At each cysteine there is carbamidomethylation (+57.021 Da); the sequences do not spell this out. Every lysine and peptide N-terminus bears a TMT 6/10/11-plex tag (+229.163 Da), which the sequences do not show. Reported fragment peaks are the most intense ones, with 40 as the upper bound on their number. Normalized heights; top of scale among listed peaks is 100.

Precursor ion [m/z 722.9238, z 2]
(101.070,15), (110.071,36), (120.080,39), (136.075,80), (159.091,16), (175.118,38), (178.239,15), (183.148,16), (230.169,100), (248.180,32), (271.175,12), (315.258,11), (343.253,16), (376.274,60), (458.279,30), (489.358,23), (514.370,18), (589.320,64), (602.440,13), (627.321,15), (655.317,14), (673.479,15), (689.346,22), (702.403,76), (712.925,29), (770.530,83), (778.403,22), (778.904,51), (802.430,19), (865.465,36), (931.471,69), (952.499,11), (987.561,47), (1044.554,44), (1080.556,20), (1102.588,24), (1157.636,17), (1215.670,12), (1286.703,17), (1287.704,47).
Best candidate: LDACLELLIR (confidence 0.99)
Molecular formula: C61[13C]4H114N15[15N]O18S
Theoretical neutral mass: 1443.8322 Da
Precursor error: +0.6 ppm
Bond coverage: 8 of 9
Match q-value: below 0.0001
Observed mass: 1443.833 Da
Order not fixed by the main ion series: A3-C4
Fragment assignments:
- y1+, 175.118
- y4+, 514.370
- y8+, 987.561
- y9+, 1102.588
- b1+, 343.253
- b2+, 458.279
- b4+, 689.346
- b5+, 802.430
- b6+, 931.471
- b7+, 1044.554
- b8+, 1157.636
- y2-NH3+, 271.175
- a1+, 315.258
- tag ion, 230.169

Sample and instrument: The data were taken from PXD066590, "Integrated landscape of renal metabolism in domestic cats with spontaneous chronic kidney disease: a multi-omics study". Organism: Felis catus. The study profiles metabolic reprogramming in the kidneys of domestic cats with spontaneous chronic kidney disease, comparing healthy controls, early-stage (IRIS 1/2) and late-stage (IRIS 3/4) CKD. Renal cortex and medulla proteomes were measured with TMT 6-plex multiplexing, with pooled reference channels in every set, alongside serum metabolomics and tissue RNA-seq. The peptides result from digestion with trypsin. Acquisition was done on Orbitrap Fusion Lumos.